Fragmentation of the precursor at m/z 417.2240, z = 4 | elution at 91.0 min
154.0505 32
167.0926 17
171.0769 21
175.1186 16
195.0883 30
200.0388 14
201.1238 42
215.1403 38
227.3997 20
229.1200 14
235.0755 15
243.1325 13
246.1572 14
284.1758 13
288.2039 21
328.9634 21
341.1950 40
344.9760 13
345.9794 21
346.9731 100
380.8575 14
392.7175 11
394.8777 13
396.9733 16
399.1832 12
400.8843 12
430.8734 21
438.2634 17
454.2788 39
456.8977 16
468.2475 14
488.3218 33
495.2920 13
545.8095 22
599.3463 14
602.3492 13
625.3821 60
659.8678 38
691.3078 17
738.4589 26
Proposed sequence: SM(ox)LDLTNHIHSLLR 0.99
Mods: oxidation on M2; Chemical formula: C71H120N22O22S; Calculated monoisotopic mass: 1664.8668 Da; Precursor mass error: +0.0 ppm; Cleavages seen: 11 of 13; Protein: Phosphoenolpyruvate carboxylase (ppc, Q04KL8); Residues: 146-159; Order not shown by the fragments: S1-M2, S11-L12
Ion assignments: y5 = 625.3821 | y11++ = 659.8678 | y4 = 488.3218 | y6 = 738.4589 | y9++ = 545.8095 | y2 = 288.2039 | b2-CH4SO = 171.0769 | y7++ = 438.2634 | y1 = 175.1186 | b2 = 235.0755 | y10++ = 602.3492 | y8++ = 495.2920

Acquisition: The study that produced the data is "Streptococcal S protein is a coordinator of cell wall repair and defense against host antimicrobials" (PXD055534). Sample source (organism): Streptococcus pneumoniae D39. Experimental condition: strain: D39; material: cell lysate; medium: C+Y medium; time: exponential phase (OD600 0.2); extract: GFP-Trap pull-down. Digest: trypsin. The instrument was Orbitrap Exploris 480.